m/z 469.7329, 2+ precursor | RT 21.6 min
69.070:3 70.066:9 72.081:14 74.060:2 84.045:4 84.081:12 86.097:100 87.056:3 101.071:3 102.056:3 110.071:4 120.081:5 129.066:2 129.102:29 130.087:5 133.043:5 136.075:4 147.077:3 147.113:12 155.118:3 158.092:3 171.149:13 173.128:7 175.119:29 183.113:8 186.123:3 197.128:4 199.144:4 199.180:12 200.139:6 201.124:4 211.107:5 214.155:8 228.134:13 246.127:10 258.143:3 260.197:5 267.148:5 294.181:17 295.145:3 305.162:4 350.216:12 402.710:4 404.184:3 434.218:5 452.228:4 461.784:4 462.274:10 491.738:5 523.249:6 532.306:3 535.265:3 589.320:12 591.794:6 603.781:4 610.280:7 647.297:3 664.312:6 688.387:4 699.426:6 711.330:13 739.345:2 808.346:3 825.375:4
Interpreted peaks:
ion	m/z
y1 +K	147.11
y2 +F	294.18
y5 +GGD	523.25
y6 +S	610.28
y7 +T	711.33
y8 +N	825.38
b2 +IN	228.13
y1-18	129.10
y1-17	130.09
y8-17	808.35
y8-18^2	404.18
b2-17	211.11
a2	200.14
T immonium	74.06
K-17 immonium	84.08
L/I immonium	86.10
N immonium	87.06
F immonium	120.08
Top hit: INTSGGDFK - 99%
Modified residues: none; Theoretical neutral mass: 937.4505 Da; Backbone bonds with an ion: 6 of 8; Protein match: Calponin (100114168, A0A7M7LIR2); Order not shown by the fragments: G5-D7

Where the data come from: Species of origin: Nasonia vitripennis. Protease used: trypsin. Tandem mass spectra were obtained on Q Exactive HF.